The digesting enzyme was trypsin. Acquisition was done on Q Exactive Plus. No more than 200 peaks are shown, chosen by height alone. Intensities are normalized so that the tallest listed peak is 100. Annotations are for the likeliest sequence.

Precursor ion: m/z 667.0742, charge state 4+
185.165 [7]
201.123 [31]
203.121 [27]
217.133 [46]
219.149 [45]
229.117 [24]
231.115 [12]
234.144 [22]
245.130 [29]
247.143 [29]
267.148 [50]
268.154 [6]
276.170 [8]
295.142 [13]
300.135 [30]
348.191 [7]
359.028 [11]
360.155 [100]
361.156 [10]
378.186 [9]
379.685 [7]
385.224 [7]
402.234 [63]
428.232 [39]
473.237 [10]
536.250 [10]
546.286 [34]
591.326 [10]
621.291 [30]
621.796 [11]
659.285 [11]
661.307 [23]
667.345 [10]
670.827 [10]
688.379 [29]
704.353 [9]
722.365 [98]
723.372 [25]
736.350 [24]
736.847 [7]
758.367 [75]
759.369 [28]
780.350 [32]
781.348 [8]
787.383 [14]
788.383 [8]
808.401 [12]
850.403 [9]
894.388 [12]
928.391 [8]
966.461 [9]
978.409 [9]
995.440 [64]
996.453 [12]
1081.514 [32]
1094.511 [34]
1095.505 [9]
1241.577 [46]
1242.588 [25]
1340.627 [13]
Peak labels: no ion series assigned
Top hit: no peptide assigned
Observed mass: 2664.268 Da